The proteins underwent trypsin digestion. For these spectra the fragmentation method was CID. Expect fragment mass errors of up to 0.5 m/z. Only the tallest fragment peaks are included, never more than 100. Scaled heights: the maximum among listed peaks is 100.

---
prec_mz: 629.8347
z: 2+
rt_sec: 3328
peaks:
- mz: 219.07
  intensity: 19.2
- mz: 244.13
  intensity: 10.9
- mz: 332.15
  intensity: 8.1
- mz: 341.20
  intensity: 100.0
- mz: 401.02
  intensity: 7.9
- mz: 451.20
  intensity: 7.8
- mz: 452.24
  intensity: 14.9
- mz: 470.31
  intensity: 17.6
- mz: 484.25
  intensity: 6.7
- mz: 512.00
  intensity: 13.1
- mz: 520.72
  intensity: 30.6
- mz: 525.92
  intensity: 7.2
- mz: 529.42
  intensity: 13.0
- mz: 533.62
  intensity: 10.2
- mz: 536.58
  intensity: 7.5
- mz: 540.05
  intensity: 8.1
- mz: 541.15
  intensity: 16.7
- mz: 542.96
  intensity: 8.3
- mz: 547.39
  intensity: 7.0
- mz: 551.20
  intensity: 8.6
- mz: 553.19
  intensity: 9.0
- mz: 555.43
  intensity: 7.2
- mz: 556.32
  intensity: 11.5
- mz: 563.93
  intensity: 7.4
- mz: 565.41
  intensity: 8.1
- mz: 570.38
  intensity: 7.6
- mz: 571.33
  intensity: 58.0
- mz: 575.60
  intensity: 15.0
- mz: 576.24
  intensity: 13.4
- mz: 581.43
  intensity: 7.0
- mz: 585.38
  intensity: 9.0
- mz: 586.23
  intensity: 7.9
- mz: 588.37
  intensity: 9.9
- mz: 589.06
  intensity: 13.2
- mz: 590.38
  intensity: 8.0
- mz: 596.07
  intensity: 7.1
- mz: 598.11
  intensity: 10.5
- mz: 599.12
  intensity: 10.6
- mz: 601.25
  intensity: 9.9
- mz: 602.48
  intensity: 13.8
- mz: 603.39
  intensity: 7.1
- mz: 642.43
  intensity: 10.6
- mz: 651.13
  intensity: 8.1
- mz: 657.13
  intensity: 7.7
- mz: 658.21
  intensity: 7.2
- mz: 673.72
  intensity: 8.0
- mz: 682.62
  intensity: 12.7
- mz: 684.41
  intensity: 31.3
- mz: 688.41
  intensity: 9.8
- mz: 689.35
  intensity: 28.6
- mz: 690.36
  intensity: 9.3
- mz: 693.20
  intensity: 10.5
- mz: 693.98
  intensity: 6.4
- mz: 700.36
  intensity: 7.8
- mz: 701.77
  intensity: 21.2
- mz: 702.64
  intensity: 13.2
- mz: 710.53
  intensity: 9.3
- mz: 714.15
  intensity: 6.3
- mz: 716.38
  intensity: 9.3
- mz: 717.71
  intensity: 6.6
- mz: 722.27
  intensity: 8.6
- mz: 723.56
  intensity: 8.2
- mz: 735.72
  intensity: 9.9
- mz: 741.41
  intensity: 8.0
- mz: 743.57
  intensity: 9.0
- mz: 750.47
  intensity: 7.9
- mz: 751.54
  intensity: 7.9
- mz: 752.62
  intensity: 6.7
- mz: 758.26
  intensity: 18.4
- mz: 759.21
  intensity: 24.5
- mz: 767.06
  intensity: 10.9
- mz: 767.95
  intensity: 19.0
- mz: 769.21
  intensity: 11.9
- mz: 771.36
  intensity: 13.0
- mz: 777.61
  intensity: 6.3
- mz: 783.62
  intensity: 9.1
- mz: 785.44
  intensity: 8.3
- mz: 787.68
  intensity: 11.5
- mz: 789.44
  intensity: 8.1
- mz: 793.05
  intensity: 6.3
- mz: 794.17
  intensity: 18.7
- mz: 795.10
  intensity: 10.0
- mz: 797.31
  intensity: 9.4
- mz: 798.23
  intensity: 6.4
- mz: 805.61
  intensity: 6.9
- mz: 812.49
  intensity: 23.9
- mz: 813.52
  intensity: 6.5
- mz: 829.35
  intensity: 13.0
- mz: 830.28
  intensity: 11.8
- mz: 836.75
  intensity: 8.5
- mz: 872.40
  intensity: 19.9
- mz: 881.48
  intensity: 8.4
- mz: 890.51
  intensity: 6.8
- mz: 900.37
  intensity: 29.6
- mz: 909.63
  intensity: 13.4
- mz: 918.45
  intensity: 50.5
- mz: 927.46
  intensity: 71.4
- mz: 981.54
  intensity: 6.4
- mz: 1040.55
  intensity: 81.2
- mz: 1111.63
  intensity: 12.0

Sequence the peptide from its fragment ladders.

With m/z 629.8347 and charge 2+, the precursor has a neutral mass of 1257.655 Da.

y ions: C-terminus first, starting mass water plus a proton (19.018):
y2 244.13: +225.11 = a gap that may be K/Q + P (this step gives no order)
y3 341.20: +97.07 = P
y4 470.31: +129.11 = E
y5 571.33: +101.02 = T
y6 684.41: +113.08 = L/I
y7 812.49: +128.08 = K/Q
y8 927.46: +114.97 = a gap consistent with D
y9 1040.55: +113.09 = L/I
y10 1111.63: +71.08 = A
Last y -> MH+ (whole peptide): 147.03 = F

The b series is read from the N-terminus and starts from a proton (1.007):
b2 219.07: +218.06 = a gap that may be A + F, or A + M(+15.99), or M + S (this step gives no order)
b3 332.15: +113.08 = L/I
b(n) 688.41: +356.26 = an unresolved gap
b(n) 789.44: +101.03 = T
b(n) 918.45: +129.01 = E
Going from the last b ion to the whole peptide (MH+ minus water): 322.20 = an unresolved gap

Together the steps give FAL<114.97>(K/Q)LTEP<225.11>, with each open stretch written as its mass. I and L are not distinguished.

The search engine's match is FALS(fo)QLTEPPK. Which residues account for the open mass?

S(fo) weighs 115.027, for the gap of 114.97.
PK weighs 225.148, for the gap of 225.11.
Whole peptide: calculated 1257.661 Da, measured 1257.655.

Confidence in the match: 0.90
Ions assigned: 341.20 -> y3, 1040.55 -> y9, 927.46 -> y8, 571.33 -> y5, 918.45 -> b8, 684.41 -> y6, 520.72 -> y9++, 900.37 -> b8-H2O, 812.49 -> y7, 219.07 -> b2, 470.31 -> y4, 452.24 -> y4-H2O, 771.36 -> b7-H2O, 1111.63 -> y10, 556.32 -> y10++, 244.13 -> y2, 688.41 -> b6, 332.15 -> b3, 789.44 -> b7, 890.51 -> a8, 813.52 -> y7 13C